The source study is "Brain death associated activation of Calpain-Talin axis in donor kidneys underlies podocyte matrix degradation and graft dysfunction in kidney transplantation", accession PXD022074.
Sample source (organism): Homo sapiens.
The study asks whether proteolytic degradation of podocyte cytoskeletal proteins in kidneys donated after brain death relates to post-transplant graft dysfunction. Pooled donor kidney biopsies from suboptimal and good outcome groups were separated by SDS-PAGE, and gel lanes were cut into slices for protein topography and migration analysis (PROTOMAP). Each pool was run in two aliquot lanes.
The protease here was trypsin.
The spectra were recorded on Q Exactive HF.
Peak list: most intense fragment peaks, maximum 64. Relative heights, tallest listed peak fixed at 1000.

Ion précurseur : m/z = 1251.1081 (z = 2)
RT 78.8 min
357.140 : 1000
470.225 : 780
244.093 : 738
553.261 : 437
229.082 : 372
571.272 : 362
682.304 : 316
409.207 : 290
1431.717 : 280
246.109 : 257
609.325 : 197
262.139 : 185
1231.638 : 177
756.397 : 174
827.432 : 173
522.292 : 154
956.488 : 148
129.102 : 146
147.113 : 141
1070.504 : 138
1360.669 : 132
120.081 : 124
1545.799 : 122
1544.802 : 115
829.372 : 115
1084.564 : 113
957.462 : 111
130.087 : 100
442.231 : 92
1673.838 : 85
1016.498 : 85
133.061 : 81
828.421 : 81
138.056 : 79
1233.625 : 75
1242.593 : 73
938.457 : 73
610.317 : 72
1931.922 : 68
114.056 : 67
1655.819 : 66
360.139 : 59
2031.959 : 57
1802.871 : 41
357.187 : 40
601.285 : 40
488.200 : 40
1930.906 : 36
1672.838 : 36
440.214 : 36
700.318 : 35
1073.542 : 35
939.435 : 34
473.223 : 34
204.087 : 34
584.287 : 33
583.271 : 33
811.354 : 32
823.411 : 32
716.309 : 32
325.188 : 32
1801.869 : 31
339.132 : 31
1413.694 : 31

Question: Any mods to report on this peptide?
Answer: Yes, as follows: acetylation on the N-terminus.

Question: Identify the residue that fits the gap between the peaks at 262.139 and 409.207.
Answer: The gap is 147.068, which matches phenylalanine (F), residue mass 147.068.

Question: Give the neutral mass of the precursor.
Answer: (m/z − 1.00728) × 2 = 2500.202 Da.

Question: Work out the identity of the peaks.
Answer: 147.113 [y1 +K]; 262.139 [y2 +D]; 409.207 [y3 +F]; 522.292 [y4 +L]; 609.325 [y5 +S]; 756.397 [y6 +F]; 827.432 [y7 +A]; 1084.564 [y9 +KE]; 1231.638 [y10 +F]; 1360.669 [y11 +E]; 1431.717 [y12 +A]; 1544.802 [y13 +I]; 1672.838 [y14 +Q]; 1016.498 [y17++ +TEE]; 114.056 [b1 +(ac)-A]; 229.082 [b2 +D]; 357.140 [b3 +Q]; 470.225 [b4 +L]; 571.272 [b5 +T]; 700.318 [b6 +E]; 1070.504 [b9 +EQI]; 129.102 [y1-H2O]; 130.087 [y1-NH3]; 938.457 [y8-H2O]; 939.435 [y8-NH3]; 1413.694 [y12-H2O]; 1655.819 [y14-NH3]; 828.421 [y14-NH3++]; 957.462 [y16-NH3++]; 339.132 [b3-H2O]; 553.261 [b5-H2O]; 682.304 [b6-H2O]; 811.354 [b7-H2O]; 442.231 [a4]; 1242.593 [parent-NH3++]; 244.093 [DQ internal]; 360.139 [TEE internal]; 473.223 [LTEE internal]; 488.200 [TEEQ internal]; 120.081 [immonium F]; 1545.799 [y13 M+1]

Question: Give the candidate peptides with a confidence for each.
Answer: (ac)-ADQLTEEQIAEFKEAFSLFDK
Probability correct: 99%